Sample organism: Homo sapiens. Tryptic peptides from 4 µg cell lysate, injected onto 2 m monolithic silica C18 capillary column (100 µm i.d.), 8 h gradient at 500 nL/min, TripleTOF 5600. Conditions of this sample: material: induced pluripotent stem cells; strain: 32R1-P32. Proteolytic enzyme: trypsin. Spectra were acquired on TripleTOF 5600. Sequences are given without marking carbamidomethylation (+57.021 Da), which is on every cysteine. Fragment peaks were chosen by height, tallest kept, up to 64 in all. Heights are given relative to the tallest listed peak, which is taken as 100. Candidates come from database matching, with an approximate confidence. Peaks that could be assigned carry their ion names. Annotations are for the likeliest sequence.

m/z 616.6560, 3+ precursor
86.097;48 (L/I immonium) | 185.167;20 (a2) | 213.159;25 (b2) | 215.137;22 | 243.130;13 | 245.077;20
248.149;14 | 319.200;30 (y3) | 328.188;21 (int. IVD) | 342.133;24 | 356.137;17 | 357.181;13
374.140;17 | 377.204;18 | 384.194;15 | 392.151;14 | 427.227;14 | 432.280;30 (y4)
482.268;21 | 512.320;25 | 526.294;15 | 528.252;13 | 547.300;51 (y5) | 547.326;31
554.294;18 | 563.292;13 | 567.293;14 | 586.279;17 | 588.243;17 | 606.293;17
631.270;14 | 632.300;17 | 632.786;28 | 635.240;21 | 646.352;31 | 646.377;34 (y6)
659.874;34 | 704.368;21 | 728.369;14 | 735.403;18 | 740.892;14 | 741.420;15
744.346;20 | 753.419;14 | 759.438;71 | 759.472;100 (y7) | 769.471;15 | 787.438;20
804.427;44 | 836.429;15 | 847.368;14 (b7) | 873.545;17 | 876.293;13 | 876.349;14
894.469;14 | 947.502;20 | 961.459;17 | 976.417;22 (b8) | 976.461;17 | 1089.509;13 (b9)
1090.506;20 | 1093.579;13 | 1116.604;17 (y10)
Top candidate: VLEDQFDEIIVDIATK, probability 99%
Mods: none
Formula: C83H134N18O29
Precursor error: -5.5 ppm
Share of listed intensity explained: 30%
Protein: Kinetochore-associated protein NSL1 homolog (NSL1, Q96IY1)
Position in protein: 110-125
Organism: Homo sapiens
Measured neutral mass: 1846.946 Da